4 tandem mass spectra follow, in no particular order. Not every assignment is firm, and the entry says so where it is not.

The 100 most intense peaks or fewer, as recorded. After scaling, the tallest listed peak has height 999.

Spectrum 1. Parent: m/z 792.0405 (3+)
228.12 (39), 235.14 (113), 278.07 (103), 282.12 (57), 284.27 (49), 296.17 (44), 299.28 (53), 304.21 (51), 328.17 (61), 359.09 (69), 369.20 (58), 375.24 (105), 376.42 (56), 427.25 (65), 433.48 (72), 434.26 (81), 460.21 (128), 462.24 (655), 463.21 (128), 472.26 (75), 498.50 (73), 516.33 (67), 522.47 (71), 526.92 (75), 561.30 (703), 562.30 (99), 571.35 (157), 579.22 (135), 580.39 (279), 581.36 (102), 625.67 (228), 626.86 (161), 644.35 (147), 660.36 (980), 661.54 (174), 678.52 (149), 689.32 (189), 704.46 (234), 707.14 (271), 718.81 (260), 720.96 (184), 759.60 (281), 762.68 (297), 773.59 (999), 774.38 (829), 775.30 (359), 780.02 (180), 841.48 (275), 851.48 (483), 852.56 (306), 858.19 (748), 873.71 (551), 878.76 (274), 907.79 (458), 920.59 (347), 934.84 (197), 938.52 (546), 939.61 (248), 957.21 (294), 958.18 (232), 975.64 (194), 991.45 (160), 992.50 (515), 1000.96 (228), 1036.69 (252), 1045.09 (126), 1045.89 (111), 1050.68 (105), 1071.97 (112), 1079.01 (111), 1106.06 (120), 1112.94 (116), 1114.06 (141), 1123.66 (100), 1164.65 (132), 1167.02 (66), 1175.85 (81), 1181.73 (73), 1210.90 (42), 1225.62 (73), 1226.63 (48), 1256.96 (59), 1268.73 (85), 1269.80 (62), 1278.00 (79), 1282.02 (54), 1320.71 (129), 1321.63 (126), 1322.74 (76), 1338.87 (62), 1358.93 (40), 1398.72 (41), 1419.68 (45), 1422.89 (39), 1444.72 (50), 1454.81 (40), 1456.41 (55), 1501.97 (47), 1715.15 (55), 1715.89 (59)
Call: [Carbamidomethyl]-TSLTEDFSPESSYNVVVSAER - 0.70
Assigned peaks:
228.12,b2-18
304.21,y2
375.24,y3
460.21,b4
462.24,y4
463.21,y4 M+1
561.30,y5
571.35,b5-18
660.36,y6
661.54,y6 M+1
704.46,b6
718.81,y13^2+
759.60,y7
762.68,y14^2+
851.48,b7
852.56,b7 M+1
858.19,b15^2+
873.71,y8
907.79,b16^2+
920.59,b8-18
938.52,b8
939.61,b8 M+1
957.21,b17^2+
1036.69,y9
1123.66,y10
1164.65,b10
1210.90,y11
1320.71,b12-18
1321.63,b12-18 M+1
1338.87,b12
1501.97,b13

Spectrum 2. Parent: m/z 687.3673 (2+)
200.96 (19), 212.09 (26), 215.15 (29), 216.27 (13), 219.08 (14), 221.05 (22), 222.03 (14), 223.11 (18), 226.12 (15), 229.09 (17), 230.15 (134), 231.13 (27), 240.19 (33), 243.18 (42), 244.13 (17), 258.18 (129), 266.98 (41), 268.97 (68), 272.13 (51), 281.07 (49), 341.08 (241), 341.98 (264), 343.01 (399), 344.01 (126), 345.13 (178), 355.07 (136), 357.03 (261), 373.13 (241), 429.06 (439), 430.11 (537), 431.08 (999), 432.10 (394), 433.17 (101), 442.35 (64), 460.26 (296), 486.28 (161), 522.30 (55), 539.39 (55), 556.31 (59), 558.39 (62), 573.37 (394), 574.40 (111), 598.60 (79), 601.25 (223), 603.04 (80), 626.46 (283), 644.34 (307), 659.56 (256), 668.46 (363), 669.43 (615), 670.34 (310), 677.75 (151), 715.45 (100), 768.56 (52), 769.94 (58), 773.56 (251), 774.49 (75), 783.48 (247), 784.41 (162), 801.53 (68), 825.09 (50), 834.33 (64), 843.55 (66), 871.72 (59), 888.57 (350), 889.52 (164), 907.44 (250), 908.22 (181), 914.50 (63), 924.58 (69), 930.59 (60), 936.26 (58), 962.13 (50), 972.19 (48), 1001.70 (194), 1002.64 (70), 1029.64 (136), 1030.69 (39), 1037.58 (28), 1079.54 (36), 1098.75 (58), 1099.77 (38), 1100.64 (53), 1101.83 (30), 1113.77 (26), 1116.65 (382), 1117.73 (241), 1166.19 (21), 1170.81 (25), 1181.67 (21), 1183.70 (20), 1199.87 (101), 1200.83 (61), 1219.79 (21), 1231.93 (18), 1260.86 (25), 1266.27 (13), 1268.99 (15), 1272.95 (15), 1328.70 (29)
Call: [Carbamidomethyl]-SLDLDSIIDAVR - 0.40
Assigned peaks:
230.15,a2
240.19,b2-18
258.18,b2
345.13,y3 or a3
355.07,b3-18
373.13,b3
442.35,y4-18
460.26,y4
486.28,b4
556.31,y5-17
573.37,y5
574.40,y5 M+1
601.25,b5
773.56,y7
774.49,y7 M+1
783.48,b7-18
784.41,b7-18 M+1
801.53,b7
888.57,y8
889.52,y8 M+1
914.50,b8
1001.70,y9
1002.64,y9 M+1
1029.64,b9
1030.69,b9 M+1
1098.75,y10-18
1099.77,y10-18 M+1
1100.64,b10
1101.83,b10 M+1
1116.65,y10
1117.73,y10 M+1
1181.67,b11-18
1199.87,b11
1200.83,b11 M+1

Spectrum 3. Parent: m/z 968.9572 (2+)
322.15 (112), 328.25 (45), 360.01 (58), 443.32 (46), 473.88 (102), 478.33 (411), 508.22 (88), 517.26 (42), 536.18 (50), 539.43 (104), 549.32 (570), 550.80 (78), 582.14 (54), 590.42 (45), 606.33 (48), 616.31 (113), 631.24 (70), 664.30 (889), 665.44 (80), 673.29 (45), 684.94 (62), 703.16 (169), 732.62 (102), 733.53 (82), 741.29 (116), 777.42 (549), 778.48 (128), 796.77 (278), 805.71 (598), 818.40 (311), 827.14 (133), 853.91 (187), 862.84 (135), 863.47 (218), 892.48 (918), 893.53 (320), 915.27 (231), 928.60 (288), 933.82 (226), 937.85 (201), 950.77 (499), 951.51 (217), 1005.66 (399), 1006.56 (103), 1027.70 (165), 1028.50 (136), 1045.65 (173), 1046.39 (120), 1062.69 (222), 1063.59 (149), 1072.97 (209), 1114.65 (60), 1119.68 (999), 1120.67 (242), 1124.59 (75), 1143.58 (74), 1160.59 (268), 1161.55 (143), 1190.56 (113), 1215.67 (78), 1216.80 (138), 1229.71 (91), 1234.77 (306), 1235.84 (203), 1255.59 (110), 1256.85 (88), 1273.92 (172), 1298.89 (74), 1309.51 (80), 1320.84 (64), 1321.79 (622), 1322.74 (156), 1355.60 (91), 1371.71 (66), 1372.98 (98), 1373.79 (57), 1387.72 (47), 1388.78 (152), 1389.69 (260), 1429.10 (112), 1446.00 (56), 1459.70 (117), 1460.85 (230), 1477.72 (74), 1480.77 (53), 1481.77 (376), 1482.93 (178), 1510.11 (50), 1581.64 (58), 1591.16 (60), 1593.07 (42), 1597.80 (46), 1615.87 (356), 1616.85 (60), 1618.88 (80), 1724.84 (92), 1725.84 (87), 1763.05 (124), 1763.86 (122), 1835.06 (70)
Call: IVDQC[Carbamidomethyl]SN[Deamidated]GGLDLDAGVFR - 0.99
Assigned peaks:
322.15,y2
328.25,b3
478.33,y4
549.32,y5
616.31,b5
664.30,y6
665.44,y6 M+1
732.62,y14-18^2+
777.42,y7
778.48,y7 M+1
805.71,y15^2+
818.40,b7
892.48,y8
893.53,y8 M+1
1005.66,y9
1006.56,y9 M+1
1045.65,b10 or y10-17
1062.69,y10
1063.59,y10 M+1
1119.68,y11
1120.67,y11 M+1
1143.58,b11-17
1160.59,b11
1161.55,b11 M+1
1234.77,y12
1235.84,y12 M+1
1255.59,b12-18
1321.79,y13
1322.74,y13 M+1
1371.71,b13-17
1388.78,b13
1459.70,b14
1481.77,y14
1482.93,y14 M+1
1597.80,b16-18
1615.87,b16
1616.85,b16 M+1
1724.84,y16
1725.84,y16 M+1

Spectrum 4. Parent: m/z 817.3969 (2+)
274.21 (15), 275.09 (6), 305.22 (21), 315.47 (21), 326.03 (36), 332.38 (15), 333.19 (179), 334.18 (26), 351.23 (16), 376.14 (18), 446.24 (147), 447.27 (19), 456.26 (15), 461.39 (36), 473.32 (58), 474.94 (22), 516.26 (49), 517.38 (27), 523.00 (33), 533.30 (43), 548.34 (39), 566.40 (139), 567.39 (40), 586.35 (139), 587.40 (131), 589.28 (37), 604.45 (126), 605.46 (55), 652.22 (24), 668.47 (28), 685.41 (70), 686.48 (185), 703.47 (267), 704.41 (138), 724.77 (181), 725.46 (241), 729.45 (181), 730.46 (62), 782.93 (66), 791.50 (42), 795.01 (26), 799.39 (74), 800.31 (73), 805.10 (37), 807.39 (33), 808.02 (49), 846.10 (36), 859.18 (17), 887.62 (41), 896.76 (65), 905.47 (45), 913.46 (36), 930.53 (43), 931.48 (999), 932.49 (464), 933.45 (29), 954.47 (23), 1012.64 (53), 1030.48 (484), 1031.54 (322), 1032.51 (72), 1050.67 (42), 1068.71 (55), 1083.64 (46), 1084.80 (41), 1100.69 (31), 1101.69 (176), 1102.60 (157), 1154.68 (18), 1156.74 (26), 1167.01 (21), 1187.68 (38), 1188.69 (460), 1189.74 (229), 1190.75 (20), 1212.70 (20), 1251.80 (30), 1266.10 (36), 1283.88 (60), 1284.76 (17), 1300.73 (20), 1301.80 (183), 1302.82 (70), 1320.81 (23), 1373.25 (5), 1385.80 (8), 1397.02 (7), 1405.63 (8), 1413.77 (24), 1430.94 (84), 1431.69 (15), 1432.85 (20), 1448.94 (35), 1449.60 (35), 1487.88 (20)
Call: NAFLSAVN[Deamidated]SYSQFGK - 0.95
Assigned peaks:
305.22,a3
333.19,b3
351.23,y3
446.24,b4
447.27,b4 M+1
461.39,y4-18
516.26,b5-17
533.30,b5
548.34,y5-18
566.40,y5
567.39,y5 M+1
586.35,b6-18
604.45,b6
605.46,b6 M+1
685.41,b7-18
686.48,b7-17
703.47,b7
704.41,b7 M+1
724.77,y13^2+
729.45,y6
730.46,y6 M+1
799.39,y7-17
887.62,b9-18
905.47,b9
913.46,y8-18
931.48,y8
932.49,y8 M+1
1012.64,y9-18
1030.48,y9
1031.54,y9 M+1
1050.67,b10-18
1068.71,b10
1083.64,y10-18
1101.69,y10
1188.69,y11
1189.74,y11 M+1
1301.80,y12
1302.82,y12 M+1
1413.77,b13-17
1430.94,b13
1448.94,y13
1487.88,b14

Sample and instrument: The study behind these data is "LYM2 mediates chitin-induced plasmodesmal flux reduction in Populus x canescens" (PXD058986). The sample was taken from Populus tremula x Populus alba. Leaf extract chitin magnetic-bead pull-down, SDS-PAGE, excised gel region in-gel trypsin digest, C18 stage tip; nanoLC on Acclaim PepMap RSLC, Orbitrap Velos Pro, data-dependent top15 CID in ion trap (MaxQuant peak lists). The peptides result from digestion with trypsin. Instrument = LTQ Orbitrap Velos. MS2 resolution: low (0.5 m/z tolerance).